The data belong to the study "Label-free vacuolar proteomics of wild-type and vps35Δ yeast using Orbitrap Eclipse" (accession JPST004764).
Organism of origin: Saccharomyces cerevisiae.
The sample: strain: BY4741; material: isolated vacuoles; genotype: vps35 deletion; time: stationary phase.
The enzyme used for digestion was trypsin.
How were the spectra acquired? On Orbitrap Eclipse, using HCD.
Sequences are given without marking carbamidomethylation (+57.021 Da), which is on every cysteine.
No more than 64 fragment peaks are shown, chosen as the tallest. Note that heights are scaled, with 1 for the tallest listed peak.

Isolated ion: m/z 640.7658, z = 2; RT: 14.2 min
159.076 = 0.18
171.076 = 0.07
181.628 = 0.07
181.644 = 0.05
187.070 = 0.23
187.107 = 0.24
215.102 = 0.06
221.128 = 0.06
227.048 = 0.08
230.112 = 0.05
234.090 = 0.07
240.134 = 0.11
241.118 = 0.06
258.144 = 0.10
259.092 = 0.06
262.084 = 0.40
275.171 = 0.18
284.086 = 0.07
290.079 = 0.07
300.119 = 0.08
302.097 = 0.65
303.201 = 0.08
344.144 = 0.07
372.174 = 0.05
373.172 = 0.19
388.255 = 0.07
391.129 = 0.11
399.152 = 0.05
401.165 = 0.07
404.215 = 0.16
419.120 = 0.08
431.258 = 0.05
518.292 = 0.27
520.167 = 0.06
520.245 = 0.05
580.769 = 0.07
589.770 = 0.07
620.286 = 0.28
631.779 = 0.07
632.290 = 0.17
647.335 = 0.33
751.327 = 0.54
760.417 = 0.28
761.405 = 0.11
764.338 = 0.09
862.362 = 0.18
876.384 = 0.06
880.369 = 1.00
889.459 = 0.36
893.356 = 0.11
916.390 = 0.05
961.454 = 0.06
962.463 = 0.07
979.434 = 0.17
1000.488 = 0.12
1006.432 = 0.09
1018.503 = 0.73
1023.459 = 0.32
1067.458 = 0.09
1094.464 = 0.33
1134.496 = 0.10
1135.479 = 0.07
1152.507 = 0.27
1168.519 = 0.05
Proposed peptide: GEDVEMTDEGAK [99%]
Modifications: none
Precursor error: -5.3 ppm
Matched intensity: 42%
Cleavages seen: 7 of 11
Peptide ends: one end was not made by the enzyme
Order not fixed by the main ion series: G1-E2, T7-D8, G10-K12
Peak identities: 159.076: a_2, 187.070: b_2, 258.144: y_3-NH3, 275.171: y_3, 284.086: b_3-H2O, 302.097: b_3, 344.144: internal EDV, 373.172: a_4, 401.165: b_4, 404.215: y_4, 620.286: y_6, 751.327: y_7, 862.362: y_8-H2O, 880.369: y_8, 979.434: y_9, 1094.464: y_10